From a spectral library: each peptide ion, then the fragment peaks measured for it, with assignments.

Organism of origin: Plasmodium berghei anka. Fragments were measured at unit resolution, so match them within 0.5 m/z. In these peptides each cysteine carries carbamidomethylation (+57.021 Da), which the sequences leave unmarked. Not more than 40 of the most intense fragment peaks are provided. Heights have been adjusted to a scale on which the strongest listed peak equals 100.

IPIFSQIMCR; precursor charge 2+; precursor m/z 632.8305
120.09|13 "immonium F"
129.10|9
136.07|15
159.05|31
175.21|7 "y1"
183.13|62 "a2"
185.13|7
187.08|15
199.25|7
211.16|55 "b2"
215.17|5
217.05|9
232.15|10
233.19|8
261.12|6
298.09|6
324.20|7 "b3"
335.09|5 "y2"
347.21|6
358.20|9
374.13|6
466.16|12 "y3"
470.22|6
471.30|6 "b4"
519.34|6
528.23|5 "y8^2"
573.17|6
576.32|20 "y9^2"
579.16|12 "y4"
615.19|9
690.38|6 "y5-NH3"
706.73|6
707.36|6 "y5"
794.32|41 "y6"
795.32|10 "y6 iso1"
941.45|100 "y7"
942.44|27 "y7 iso1"
1054.52|38 "y8"
1055.49|14 "y8 iso1"
1151.56|8 "y9"
ID confidence: confident, 99%

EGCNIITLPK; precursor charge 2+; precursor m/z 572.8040
119.09|16
120.03|34
129.06|54 "y1-H2O"
130.10|23
133.08|25
136.02|21
147.11|32 "y1"
185.17|14
193.10|23
200.16|15
201.14|21
213.07|15
226.14|25 "y2-H2O"
228.15|14
230.10|34
231.08|15
235.12|37
244.18|100 "y2"
245.18|14
251.09|14
272.08|14
279.14|17
292.14|27
307.12|15
328.17|14
329.19|31
334.20|14
345.08|16
357.21|40 "y3"
426.17|20
443.16|25 "b4-H2O"
458.22|26 "y4"
511.23|16
512.24|28
528.20|22
555.24|25
556.19|43 "b5-H2O"
684.43|17 "y6"
798.40|16 "y7"
826.43|22
ID confidence: confident, 99%